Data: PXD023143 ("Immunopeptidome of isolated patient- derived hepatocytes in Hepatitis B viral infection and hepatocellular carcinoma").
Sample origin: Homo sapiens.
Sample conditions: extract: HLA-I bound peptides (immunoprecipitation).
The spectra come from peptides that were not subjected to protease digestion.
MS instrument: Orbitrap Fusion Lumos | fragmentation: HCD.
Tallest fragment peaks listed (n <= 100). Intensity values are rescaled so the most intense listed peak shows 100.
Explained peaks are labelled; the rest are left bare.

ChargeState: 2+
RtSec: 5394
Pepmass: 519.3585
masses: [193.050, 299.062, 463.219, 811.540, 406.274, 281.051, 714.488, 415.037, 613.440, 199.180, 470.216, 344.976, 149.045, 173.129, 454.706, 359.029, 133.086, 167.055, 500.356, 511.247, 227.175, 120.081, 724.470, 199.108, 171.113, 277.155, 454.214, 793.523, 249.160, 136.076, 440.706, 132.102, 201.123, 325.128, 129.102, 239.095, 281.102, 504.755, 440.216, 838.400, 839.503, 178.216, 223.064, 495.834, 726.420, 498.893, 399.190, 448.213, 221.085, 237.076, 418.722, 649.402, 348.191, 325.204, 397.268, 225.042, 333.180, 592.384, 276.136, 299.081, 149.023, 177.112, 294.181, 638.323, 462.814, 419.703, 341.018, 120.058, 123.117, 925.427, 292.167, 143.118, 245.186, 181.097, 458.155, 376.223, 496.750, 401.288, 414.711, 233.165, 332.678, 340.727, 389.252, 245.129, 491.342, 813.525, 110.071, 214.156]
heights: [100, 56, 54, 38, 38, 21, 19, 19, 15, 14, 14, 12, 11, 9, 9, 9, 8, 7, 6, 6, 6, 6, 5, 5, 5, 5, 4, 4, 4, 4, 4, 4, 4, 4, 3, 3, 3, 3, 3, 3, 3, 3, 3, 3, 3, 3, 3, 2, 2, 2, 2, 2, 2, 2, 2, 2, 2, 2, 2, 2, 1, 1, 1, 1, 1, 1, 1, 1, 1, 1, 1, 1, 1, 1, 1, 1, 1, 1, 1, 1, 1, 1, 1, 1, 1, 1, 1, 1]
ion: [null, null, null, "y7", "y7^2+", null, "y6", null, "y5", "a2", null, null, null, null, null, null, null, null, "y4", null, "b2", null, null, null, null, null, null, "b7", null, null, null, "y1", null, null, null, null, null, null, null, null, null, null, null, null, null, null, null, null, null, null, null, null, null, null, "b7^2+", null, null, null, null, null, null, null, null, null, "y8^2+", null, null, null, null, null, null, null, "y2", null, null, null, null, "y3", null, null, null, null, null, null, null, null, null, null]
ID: ILPTLVRLL
Match confidence: 99%
Other possibilities: none
PTMs: none | Elemental formula: C50H92N12O11 | Calculated mass: 1036.7009 Da | Bond coverage: 8 of 8 | Observed mass: 1036.702 Da | Residues whose order the peaks leave open: none